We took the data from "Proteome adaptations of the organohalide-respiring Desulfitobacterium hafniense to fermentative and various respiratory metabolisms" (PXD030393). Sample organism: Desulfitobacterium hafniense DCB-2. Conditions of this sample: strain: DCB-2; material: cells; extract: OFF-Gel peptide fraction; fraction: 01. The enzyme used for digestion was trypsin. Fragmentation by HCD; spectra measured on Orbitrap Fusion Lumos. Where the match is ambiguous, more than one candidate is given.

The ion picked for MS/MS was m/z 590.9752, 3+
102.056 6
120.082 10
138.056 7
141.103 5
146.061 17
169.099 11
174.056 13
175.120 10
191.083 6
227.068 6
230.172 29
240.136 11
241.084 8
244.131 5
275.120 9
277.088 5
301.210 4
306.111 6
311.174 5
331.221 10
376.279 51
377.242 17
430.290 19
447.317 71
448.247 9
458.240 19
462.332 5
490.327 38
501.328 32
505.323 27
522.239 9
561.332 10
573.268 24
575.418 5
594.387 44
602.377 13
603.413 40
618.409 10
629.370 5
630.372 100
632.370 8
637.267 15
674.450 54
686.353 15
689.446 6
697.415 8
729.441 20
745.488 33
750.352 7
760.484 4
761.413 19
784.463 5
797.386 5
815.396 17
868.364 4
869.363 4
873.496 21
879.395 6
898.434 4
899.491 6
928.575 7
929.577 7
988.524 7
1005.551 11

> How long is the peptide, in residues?
13 residues in total.

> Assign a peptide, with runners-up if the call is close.
[TMT6plex]-FLIAAM[Oxidation]ELDAM[Oxidation]ER
Probability: 99%
Other possibilities: -

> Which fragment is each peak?
imm E at 102.06; imm F at 120.08; y_1 at 175.12; whole tag at 230.17; b_1 at 377.24; y_4-64 at 458.24; a_2 at 462.33; b_2 at 490.33; y_4 at 522.24; y_5-64 at 573.27; a_3 at 575.42; b_3 at 603.41; y_5 at 637.27; b_4 at 674.45; y_6-64 at 686.35; b_5 at 745.49; y_6 at 750.35; y_7-64 at 815.40; y_7 at 879.40

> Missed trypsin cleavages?
Zero.

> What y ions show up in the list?
y1, y4, y5, y6 and y7.